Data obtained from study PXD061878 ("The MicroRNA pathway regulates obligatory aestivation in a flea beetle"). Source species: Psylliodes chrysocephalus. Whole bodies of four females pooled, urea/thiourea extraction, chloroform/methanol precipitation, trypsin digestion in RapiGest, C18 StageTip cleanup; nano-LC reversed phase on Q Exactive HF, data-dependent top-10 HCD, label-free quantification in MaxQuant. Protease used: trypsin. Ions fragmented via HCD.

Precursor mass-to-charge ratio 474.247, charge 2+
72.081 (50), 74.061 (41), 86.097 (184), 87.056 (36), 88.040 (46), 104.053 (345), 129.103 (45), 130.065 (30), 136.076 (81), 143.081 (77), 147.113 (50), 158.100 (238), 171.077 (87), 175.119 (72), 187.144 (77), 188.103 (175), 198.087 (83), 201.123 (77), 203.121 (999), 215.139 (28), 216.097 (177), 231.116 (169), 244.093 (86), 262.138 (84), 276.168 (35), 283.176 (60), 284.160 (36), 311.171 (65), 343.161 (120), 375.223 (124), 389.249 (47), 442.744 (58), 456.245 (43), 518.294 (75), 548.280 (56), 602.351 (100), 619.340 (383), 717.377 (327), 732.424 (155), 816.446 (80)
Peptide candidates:
* MVDGAVLDK (confidence 0.99)
PTMs: none
Matched intensity: 55%
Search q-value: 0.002
Protein: arginine kinase (PSYICH_LOCUS4145, A0A9P0CNS8)
Residues: 1-9
Protein's organism: Psylliodes chrysocephalus
Residues whose order the peaks leave open: G4-V6
Fragment assignments:
* 72.081 = immonium V
* 86.097 = immonium L/I
* 88.040 = immonium D
* 104.053 = immonium M
* 129.103 = y1-H2O+
* 147.113 = y1+
* 203.121 = a2+
* 231.116 = b2+
* 244.093 = int DGA
* 262.138 = y2+
* 343.161 = int VDGA
* 375.223 = y3+
* 602.351 = y6+
* 717.377 = y7+
* 816.446 = y8+
Probable second peptide in the scan: NTITELTR, charge 2, m/z 474.26; its peaks: y1+ 175.119, b2+ 216.097, y2+ 276.168, y3+ 389.249, y4+ 518.294, y5+ 619.340, y6+ 732.424